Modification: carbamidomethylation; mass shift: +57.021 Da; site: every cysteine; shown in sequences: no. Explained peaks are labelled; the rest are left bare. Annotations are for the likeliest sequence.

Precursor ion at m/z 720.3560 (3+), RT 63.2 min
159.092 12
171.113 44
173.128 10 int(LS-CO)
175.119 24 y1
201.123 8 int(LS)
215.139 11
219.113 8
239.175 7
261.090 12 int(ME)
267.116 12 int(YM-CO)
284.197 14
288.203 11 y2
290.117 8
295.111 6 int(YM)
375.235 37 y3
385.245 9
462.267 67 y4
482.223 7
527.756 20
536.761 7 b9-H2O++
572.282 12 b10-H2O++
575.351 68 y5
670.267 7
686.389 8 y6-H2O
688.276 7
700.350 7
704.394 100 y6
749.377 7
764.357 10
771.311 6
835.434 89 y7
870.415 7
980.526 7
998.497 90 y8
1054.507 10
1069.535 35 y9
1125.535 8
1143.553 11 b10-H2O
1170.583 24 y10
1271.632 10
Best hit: (ac)-ITRDRSMSTAYMELSSLR (99%)
PTMs: acetylation on the N-terminus; Chemical formula: C89H151N27O31S2; Error: -2.3 ppm; Bond coverage: 10 of 17; Source protein: Immunoglobulin heavy variable 1-45 (IGHV1-45, A0A0A0MS14); Protein positions: 89-106; Protein's organism: Homo sapiens; Observed mass: 2158.046 Da

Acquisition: Species of origin: Homo sapiens. The sample: material: serum antibodies; clinical group: pemphigus; extract: desmoglein affinity-purified (bound) fraction; method: LC-MS/MS, Q Exactive Plus. The technique used to fragment the peptides was HCD.